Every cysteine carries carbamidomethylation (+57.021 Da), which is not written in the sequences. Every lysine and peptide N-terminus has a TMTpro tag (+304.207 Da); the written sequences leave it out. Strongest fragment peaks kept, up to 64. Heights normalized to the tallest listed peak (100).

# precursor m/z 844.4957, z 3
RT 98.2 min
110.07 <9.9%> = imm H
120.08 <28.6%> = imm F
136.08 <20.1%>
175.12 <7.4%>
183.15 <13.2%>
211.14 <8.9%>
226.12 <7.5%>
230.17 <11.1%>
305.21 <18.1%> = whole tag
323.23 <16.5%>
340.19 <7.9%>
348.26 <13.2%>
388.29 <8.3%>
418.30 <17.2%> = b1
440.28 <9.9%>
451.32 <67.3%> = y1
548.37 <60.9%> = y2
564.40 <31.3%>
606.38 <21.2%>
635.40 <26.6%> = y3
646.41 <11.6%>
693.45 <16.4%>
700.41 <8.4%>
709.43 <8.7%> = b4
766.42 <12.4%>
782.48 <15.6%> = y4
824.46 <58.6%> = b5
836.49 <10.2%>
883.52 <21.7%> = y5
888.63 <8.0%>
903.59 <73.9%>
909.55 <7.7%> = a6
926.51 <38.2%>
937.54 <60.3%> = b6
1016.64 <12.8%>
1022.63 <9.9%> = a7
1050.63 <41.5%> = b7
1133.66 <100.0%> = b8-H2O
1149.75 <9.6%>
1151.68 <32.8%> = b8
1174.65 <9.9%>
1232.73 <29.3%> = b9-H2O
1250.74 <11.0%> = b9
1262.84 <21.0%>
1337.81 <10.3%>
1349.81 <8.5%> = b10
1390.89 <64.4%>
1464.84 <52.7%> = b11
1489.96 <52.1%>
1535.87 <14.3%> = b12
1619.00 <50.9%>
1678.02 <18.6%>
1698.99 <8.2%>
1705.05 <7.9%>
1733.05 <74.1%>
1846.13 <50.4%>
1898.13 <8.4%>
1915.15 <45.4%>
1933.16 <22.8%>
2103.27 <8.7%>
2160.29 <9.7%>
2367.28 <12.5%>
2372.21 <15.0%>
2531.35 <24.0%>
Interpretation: LGPHDLITVVDAITFSPK
P(correct): 0.99
Mods: only the fixed ones
Error: -0.1 ppm
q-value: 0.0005
Observed mass: 2530.465 Da

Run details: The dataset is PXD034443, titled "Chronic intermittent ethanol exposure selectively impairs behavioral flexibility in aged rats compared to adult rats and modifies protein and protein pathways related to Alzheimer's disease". Sample organism: Rattus norvegicus. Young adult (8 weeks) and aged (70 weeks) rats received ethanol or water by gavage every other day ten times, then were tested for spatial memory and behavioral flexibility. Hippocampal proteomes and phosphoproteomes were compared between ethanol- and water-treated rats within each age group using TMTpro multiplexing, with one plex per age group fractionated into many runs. Recorded for this sample: material: hippocampus; time: aged (70 weeks old at start); tmt mix: ethanol gavage and water gavage rats; fraction: 5. The peptides result from digestion with trypsin. Instrument used: Q Exactive HF.